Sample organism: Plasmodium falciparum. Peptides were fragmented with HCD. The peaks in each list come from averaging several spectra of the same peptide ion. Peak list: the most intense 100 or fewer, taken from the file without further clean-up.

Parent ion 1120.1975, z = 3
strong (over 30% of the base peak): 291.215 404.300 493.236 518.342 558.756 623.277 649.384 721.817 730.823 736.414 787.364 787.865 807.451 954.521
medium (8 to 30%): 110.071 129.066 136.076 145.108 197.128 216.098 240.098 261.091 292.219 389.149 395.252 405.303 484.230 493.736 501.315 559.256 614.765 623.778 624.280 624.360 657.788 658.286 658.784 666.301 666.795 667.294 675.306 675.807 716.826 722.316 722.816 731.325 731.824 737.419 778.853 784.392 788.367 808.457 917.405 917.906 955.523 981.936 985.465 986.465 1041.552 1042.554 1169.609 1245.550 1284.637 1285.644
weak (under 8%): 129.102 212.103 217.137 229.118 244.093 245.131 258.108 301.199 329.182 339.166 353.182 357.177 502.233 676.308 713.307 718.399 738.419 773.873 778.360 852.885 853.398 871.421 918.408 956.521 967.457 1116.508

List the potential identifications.
[iTRAQ4plex]-IHTQC[Carbamidomethyl]SNMESQLMEQLDQSFASMNIK[iTRAQ4plex]
Match confidence: almost certain

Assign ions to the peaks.
291.215: y1; 404.300: y2; 518.342: y3; 649.384: y4; 736.414: y5; 807.451: y6; 954.521: y7; 1041.552: y8; 1169.609: y9; 1284.637: y10; 395.252: b2; 624.360: b4; 784.392: b5; 871.421: b6; 985.465: b7; 493.236: b7(2+); 1116.508: b8; 558.756: b8(2+); 1245.550: b9; 623.277: b9(2+); 666.795: b10(2+); 730.823: b11(2+); 787.364: b12(2+); 852.885: b13(2+); 917.405: b14(2+); 501.315: y3-17; 718.399: y5-18; 967.457: b7-18; 484.230: b7-18(2+); 614.765: b9-17(2+); 657.788: b10-18(2+); 721.817: b11-18(2+); 778.360: b12-18(2+); 778.853: b12-17(2+); 216.098: internal SQ; 217.137: internal LM-28; 229.118: internal LD; 240.098: internal EQ-18; 244.093: internal DQ; 245.131: internal LM; 258.108: internal EQ; 261.091: internal ME; 329.182: internal SQL; 357.177: internal QLD; 389.149: internal MEQ; 502.233: internal QLME; 110.071: Imm-H; 145.108: tag ion; 292.219: y1 13C; 405.303: y2 13C; 493.736: b7(2+) 13C; 559.256: b8(2+) 13C; 623.778: b9(2+) 13C; 624.280: b9(2+) 13C2; 658.286: b10-18(2+) 13C; 658.784: b10-18(2+) 13C2; 667.294: b10(2+) 13C; 722.316: b11-18(2+) 13C; 722.816: b11-18(2+) 13C2; 731.325: b11(2+) 13C; 731.824: b11(2+) 13C2; 737.419: y5 13C; 738.419: y5 13C2; 787.865: b12(2+) 13C; 788.367: b12(2+) 13C2; 808.457: y6 13C; 853.398: b13(2+) 13C; 917.906: b14(2+) 13C; 918.408: b14(2+) 13C2; 955.523: y7 13C; 956.521: y7 13C2; 986.465: b7 13C; 1042.554: y8 13C; 1285.644: y10 13C